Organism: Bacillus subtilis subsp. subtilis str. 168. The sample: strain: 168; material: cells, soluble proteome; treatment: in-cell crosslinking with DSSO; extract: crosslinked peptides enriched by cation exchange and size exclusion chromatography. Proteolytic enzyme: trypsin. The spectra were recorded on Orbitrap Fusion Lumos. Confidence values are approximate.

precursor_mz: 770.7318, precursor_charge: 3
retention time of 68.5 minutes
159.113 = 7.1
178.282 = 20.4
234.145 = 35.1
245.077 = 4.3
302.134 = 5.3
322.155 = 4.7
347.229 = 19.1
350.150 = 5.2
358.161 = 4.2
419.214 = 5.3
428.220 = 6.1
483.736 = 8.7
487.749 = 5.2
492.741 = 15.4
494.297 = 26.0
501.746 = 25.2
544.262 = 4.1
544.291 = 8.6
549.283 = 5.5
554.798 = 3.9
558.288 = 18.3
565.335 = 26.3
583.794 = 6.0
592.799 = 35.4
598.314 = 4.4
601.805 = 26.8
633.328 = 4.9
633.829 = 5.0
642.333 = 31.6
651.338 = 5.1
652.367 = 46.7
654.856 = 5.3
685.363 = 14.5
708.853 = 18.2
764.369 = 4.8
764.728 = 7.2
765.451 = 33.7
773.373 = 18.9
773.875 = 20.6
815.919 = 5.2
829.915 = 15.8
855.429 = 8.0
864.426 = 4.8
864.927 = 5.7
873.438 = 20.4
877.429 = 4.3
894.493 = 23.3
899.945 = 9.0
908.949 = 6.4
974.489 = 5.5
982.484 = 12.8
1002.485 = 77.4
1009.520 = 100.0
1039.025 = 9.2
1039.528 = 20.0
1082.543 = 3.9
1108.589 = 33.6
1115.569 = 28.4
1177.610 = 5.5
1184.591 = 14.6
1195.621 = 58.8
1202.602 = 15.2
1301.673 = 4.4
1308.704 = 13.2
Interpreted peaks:
234.145  y2+
347.229  y3+
494.297  y4+
565.335  y5+
652.367  y6+
765.451  y7+
894.493  y8+
1009.520  y9+
1108.589  y10+
554.798  y10++
1195.621  y11+
598.314  y11++
1308.704  y12+
654.856  y12++
685.363  b6+
873.438  b8+
1002.485  b9+
501.746  b9++
1115.569  b10+
558.288  b10++
1202.602  b11+
601.805  b11++
1301.673  b12+
651.338  b12++
708.853  b13++
773.373  b14++
829.915  b15++
908.949  b17++
982.484  b18++
1039.025  b19++
1082.543  b20++
1177.610  y11-H2O+
855.429  b8-H2O+
428.220  b8-H2O++
492.741  b9-H2O++
549.283  b10-H2O++
1184.591  b11-H2O+
592.799  b11-H2O++
642.333  b12-H2O++
764.369  b14-H2O++
864.426  b16-H2O++
899.945  b17-H2O++
974.489  a9+
764.728  precursor-H2O+++
245.077  int DE
302.134  int SVD
358.161  int DEL
773.875  b14++ isotope
864.927  b16-H2O++ isotope
1039.528  b19++ isotope
Top hit: IRQTGESTEISVDELSAFISK (confidence 99%)
Precursor mass error: -0.6 ppm
Bond coverage: 14 of 20
Organism: Bacillus subtilis
Neutral mass: 2309.174 Da
Order not shown by the fragments: I1-E6, S7-T8